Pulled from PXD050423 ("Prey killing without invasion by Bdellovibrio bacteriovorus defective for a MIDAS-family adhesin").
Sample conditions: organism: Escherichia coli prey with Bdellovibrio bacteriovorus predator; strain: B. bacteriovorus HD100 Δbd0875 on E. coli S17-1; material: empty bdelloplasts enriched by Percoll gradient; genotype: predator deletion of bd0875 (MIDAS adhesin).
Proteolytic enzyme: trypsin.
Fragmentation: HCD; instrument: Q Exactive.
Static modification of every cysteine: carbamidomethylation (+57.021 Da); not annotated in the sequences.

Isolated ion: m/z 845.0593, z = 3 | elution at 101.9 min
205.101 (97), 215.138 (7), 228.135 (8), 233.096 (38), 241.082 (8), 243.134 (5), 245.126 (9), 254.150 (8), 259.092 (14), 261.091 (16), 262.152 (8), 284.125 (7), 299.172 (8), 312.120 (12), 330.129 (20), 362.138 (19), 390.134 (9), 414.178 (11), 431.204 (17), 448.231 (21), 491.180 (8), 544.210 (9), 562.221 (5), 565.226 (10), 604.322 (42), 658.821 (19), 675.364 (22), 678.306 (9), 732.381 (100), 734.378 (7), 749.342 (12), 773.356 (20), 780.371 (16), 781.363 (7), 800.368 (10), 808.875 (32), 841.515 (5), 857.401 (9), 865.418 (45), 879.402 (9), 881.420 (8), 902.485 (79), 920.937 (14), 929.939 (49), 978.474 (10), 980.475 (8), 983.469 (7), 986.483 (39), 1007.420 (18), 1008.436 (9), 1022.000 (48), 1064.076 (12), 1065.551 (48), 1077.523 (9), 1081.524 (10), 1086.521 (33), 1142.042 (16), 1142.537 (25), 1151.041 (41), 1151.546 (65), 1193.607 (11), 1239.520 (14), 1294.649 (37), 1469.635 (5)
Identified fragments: y2 +SR 262.152, y3 +W 448.231, y5 +GV 604.322, y6 +A 675.364, y7 +G 732.381, y9 +GL 902.485, y10 +Y 1065.551, y11 +Q 1193.607, y12 +T 1294.649, y14(2+) +ND(na) 773.356, y15(2+) +A 808.875, y16(2+) +L 865.418, y17(2+) +E 929.939, y18(2+) +L 986.483, y19(2+) +A 1022.000, y20(2+) +E 1086.521, y21(2+) +E 1151.041, b2 +TM 233.096, b3 +E 362.138, b4 +E 491.180, b5 +A 562.221, b11 1239.520, y2-NH3 245.126, y3-NH3 431.204, y15-NH3(2+) 800.368, y17-H2O(2+) 920.937, y20-H2O(2+) 1077.523, y21-H2O(2+) 1142.042, y21-NH3(2+) 1142.537, b5-H2O 544.210, a2 205.101, LE-CO internal 215.138, GLG internal 228.135, EE-H2O internal 241.082, LE internal 243.134, EE internal 259.092, ME internal 261.091, LAN internal 299.172, EEA-H2O internal 312.120, EEA internal 330.129, MEE internal 390.134, y21(2+) 13C 1151.546
Putative IDs:
* TMEEALELANDTQYGLGAGVWSR with a sodium ion in place of a proton (+21.982 Da) (unlocalised) [90%]
Observed mass: 2532.156 Da